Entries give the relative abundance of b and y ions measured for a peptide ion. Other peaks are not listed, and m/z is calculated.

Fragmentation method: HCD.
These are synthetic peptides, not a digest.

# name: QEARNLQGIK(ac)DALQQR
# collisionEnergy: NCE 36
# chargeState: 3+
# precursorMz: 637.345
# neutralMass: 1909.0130
175.119 = 1700 (y(1))
258.108 = 200 (b(2))
300.148 = 300 (b(5)(2+))
303.178 = 1200 (y(2))
431.236 = 2300 (y(3))
449.230 = 300 (b(8)(2+))
485.247 = 200 (b(4))
507.291 = 200 (y(8)(2+))
544.320 = 2700 (y(4))
590.825 = 200 (b(10)(2+))
599.290 = 900 (b(5))
615.357 = 7402 (y(5))
712.374 = 1500 (b(6))
730.384 = 10000 (y(6))
826.963 = 1801 (y(14)(2+))
840.432 = 1500 (b(7))
891.484 = 1000 (y(15)(2+))
897.454 = 3401 (b(8))
900.490 = 8701 (y(7))
1010.538 = 2700 (b(9))
1013.574 = 900 (y(8))
1070.595 = 3301 (y(9))

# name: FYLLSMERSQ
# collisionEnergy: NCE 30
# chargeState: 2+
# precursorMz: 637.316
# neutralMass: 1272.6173
147.076 = 300 (y(1))
234.108 = 300 (y(2))
311.139 = 10000 (b(2))
390.210 = 700 (y(3))
424.223 = 3701 (b(3))
519.252 = 1300 (y(4))
537.307 = 200 (b(4))
650.293 = 2200 (y(5))
737.325 = 9902 (y(6))
850.409 = 6899 (y(7))
963.493 = 5601 (y(8))
1040.523 = 200 (b(8))
1126.556 = 400 (y(9))
1127.555 = 300 (b(9))

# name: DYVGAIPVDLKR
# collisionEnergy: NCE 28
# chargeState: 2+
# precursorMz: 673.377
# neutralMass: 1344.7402
175.119 = 300 (y(1))
279.098 = 3601 (b(2))
364.227 = 500 (y(6)(2+))
378.166 = 800 (b(3))
416.298 = 400 (y(3))
420.769 = 200 (y(7)(2+))
435.187 = 700 (b(4))
484.798 = 900 (y(9)(2+))
506.225 = 3101 (b(5))
531.325 = 200 (y(4))
534.332 = 1500 (y(10)(2+))
615.864 = 200 (y(11)(2+))
619.309 = 900 (b(6))
630.393 = 100 (y(5))
727.446 = 10000 (y(6))
840.530 = 1801 (y(7))
911.567 = 900 (y(8))
968.589 = 4800 (y(9))
1067.657 = 800 (y(10))

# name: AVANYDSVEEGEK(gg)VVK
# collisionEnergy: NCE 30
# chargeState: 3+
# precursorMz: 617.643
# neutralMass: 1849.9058
147.113 = 3799 (y(1))
171.113 = 10000 (b(2))
173.128 = 200 (y(3)(2+))
242.150 = 1600 (b(3))
246.181 = 2200 (y(2))
345.250 = 1400 (y(3))
356.193 = 500 (b(4))
387.229 = 500 (y(6)(2+))
451.751 = 200 (y(7)(2+))
516.272 = 300 (y(8)(2+))
519.256 = 500 (b(5))
565.806 = 300 (y(9)(2+))
587.388 = 1899 (y(4))
609.322 = 1100 (y(10)(2+))
634.283 = 400 (b(6))
666.836 = 900 (y(11)(2+))
716.430 = 1000 (y(5))
721.315 = 500 (b(7))
748.367 = 2600 (y(12)(2+))
773.452 = 6299 (y(6))
805.389 = 1200 (y(13)(2+))
820.384 = 200 (b(8))
840.907 = 2500 (y(14)(2+))
902.494 = 5298 (y(7))
1031.537 = 8398 (y(8))
1130.605 = 2100 (y(9))
1217.637 = 2700 (y(10))
1332.664 = 2400 (y(11))
1495.728 = 400 (y(12))

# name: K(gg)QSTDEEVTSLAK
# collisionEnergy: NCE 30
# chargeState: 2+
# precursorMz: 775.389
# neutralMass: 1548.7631
147.113 = 1000 (y(1))
218.150 = 1899 (y(2))
331.234 = 700 (y(3))
371.204 = 3201 (b(2))
418.266 = 1300 (y(4))
458.236 = 1200 (b(3))
466.701 = 200 (b(7)(2+))
516.236 = 400 (b(8)(2+))
519.314 = 2000 (y(5))
559.283 = 300 (b(4))
566.759 = 200 (b(9)(2+))
618.382 = 700 (y(6))
654.320 = 200 (y(12)(2+))
674.310 = 400 (b(5))
803.353 = 400 (b(6))
876.467 = 1000 (y(8))
932.396 = 700 (b(7))
991.494 = 1400 (y(9))
1031.464 = 800 (b(8))
1092.542 = 2000 (y(10))
1132.512 = 300 (b(9))
1179.574 = 10000 (y(11))
1219.544 = 300 (b(10))
1307.633 = 1200 (y(12))
1332.628 = 300 (b(11))
1403.665 = 200 (b(12))

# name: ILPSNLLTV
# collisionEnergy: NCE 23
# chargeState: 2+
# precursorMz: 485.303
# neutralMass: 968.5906
118.086 = 3701 (y(1))
219.134 = 10000 (y(2))
227.175 = 7998 (b(2))
525.303 = 3401 (b(5))
638.387 = 5000 (b(6))
743.430 = 5000 (y(7))
751.471 = 3101 (b(7))
852.519 = 1000 (b(8))

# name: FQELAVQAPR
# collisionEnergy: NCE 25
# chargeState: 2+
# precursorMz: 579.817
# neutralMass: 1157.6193
272.172 = 1100 (y(2))
276.134 = 6899 (b(2))
343.209 = 1500 (y(3))
405.177 = 3501 (b(3))
471.267 = 2400 (y(4))
506.283 = 600 (y(9)(2+))
518.261 = 1000 (b(4))
570.336 = 3501 (y(5))
589.298 = 700 (b(5))
641.373 = 5400 (y(6))
688.366 = 400 (b(6))
754.457 = 3999 (y(7))
816.425 = 100 (b(7))
883.500 = 10000 (y(8))
887.462 = 200 (b(8))
1011.558 = 100 (y(9))

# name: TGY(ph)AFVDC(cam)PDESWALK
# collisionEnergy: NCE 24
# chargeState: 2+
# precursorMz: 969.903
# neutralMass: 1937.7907
147.113 = 600 (y(1))
331.234 = 900 (y(3))
402.106 = 3701 (b(3))
473.143 = 4800 (b(4))
517.313 = 500 (y(4))
604.345 = 500 (y(5))
620.212 = 3999 (b(5))
719.280 = 3701 (b(6))
834.307 = 2700 (b(7))
945.468 = 6099 (y(8))
994.338 = 1000 (b(8))
1105.498 = 4199 (y(9))
1220.525 = 10000 (y(10))
1319.594 = 5098 (y(11))
1466.662 = 2600 (y(12))
1537.699 = 1000 (y(13))

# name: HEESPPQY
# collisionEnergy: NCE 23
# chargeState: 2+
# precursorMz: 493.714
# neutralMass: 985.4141
182.081 = 6802 (y(1))
267.109 = 600 (b(2))
290.622 = 4299 (b(5)(2+))
310.140 = 1200 (y(2))
339.148 = 5098 (b(6)(2+))
396.151 = 400 (b(3))
403.177 = 4700 (b(7)(2+))
407.193 = 1400 (y(3))
483.183 = 6802 (b(4))
504.245 = 1899 (y(4))
580.236 = 5601 (b(5))
677.289 = 2000 (b(6))
805.348 = 10000 (b(7))

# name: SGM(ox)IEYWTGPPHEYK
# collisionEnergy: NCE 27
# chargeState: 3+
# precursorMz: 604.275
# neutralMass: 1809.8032
145.061 = 1899 (b(2))
147.113 = 1500 (y(1))
288.642 = 200 (y(4)(2+))
292.096 = 9902 (b(3))
310.176 = 3899 (y(2))
337.169 = 200 (y(5)(2+))
385.695 = 5400 (y(6)(2+))
405.180 = 1899 (b(4))
414.206 = 5200 (y(7)(2+))
439.219 = 1100 (y(3))
464.730 = 3799 (y(8)(2+))
534.223 = 2600 (b(5))
557.769 = 3601 (y(9)(2+))
576.278 = 1000 (y(4))
639.301 = 4900 (y(10)(2+))
673.330 = 3701 (y(5))
686.803 = 200 (b(12)(2+))
697.286 = 2400 (b(6))
703.822 = 6001 (y(11)(2+))
760.364 = 6899 (y(12)(2+))
770.383 = 6499 (y(6))
827.405 = 10000 (y(7))
833.882 = 1600 (y(13)(2+))
862.393 = 600 (y(14)(2+))
883.365 = 800 (b(7))
928.452 = 6899 (y(8))
984.413 = 200 (b(8))
1041.435 = 200 (b(9))
1114.532 = 1600 (y(9))
1277.595 = 700 (y(10))
1406.638 = 300 (y(11))